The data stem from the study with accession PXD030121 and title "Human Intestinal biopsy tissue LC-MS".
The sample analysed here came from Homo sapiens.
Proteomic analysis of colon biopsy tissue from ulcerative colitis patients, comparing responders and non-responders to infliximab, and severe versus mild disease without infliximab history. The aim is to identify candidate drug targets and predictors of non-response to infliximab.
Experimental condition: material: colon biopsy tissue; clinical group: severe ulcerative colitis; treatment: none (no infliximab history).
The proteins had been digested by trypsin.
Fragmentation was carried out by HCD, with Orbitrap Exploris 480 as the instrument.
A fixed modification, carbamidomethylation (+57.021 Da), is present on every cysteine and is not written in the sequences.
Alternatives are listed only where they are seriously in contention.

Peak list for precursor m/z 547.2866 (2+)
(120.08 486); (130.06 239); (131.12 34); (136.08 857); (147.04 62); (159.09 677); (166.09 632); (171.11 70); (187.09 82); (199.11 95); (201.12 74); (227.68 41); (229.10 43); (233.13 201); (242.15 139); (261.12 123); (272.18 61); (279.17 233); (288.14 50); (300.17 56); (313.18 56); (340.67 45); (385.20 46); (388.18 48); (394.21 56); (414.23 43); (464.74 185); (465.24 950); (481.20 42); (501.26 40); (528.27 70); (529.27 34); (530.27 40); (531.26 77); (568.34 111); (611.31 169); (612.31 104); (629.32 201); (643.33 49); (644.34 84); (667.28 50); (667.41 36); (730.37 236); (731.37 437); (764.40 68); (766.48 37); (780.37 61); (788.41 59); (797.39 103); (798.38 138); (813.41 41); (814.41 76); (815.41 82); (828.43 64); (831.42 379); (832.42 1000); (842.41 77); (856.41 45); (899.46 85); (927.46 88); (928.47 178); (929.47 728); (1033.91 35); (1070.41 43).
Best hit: IQATNTWLF - 99%
Mods: none; Formula: C52H76N12O14; Monoisotopic mass: 1092.5604 Da; Precursor mass error: -1.6 ppm; Matched intensity: 37%; Bond coverage: 6 of 8; Taxon: Homo sapiens; Neutral mass: 1092.559 Da; Specificity: one end was not made by the enzyme; Residues the ladder does not order: I1-Q2, T4-N5
What each peak is: y1 = 166.09; y2 = 279.17; y3 = 465.24; b2 = 242.15; b3 = 313.18; b5 = 528.27; b6 = 629.32; b7 = 815.41; b6-H2O = 611.31; b6-NH3 = 612.31; b7-H2O = 797.39; b7-NH3 = 798.38; imm F = 120.08; imm W = 159.09